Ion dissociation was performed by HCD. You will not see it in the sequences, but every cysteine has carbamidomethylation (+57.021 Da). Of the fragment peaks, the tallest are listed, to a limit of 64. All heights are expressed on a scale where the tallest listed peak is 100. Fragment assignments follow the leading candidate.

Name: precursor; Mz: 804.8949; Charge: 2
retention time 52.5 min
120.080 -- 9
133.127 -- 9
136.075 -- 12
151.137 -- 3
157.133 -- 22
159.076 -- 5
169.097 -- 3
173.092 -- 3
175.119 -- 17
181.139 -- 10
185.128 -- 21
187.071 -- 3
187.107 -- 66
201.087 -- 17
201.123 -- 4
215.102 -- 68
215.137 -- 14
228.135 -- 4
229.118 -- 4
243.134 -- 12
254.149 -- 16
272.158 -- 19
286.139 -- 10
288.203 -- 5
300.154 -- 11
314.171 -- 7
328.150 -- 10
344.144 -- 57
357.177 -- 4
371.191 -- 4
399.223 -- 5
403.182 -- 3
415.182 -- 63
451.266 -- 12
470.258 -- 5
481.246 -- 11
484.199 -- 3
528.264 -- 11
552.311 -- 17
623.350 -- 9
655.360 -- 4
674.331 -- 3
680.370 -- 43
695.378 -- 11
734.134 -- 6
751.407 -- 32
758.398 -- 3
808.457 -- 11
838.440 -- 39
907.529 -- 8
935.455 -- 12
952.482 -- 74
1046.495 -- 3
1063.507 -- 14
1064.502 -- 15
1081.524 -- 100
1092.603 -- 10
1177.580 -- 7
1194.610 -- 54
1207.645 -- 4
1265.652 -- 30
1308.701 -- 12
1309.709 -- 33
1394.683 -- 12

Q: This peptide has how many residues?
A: It has 15 residues.

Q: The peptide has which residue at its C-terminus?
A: Residue: arginine (R).

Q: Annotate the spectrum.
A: y1 175.119; y2 288.203; y3 451.266; y4 552.311; y5 623.350; y6 680.370; y7 751.407; y8 838.440; y9 952.482; y10 1081.524; y11 1194.610; y12 1265.652; y13 1394.683; b2 215.102; b3 344.144; b4 415.182; b5 528.264; y9-NH3 935.455; y10-H2O 1063.507; y10-NH3 1064.502; y11-NH3 1177.580; a2 187.107; int(AL-CO) 157.133; int(SA) 159.076; int(AT) 173.092; int(AL) 185.128; int(EA) 201.087; int(VE-CO) 201.123; int(LE-CO) 215.137; int(VE) 229.118; int(LE) 243.134; int(VEA) 300.154; int(EAL) 314.171; int(LEN) 357.177; immonium Y 136.075

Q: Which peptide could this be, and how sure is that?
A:
1) DVEALENSAGATYIR (0.99)

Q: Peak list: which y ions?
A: y1, y2, y3, y4, y5, y6, y7, y8, y9, y10, y11, y12 and y13.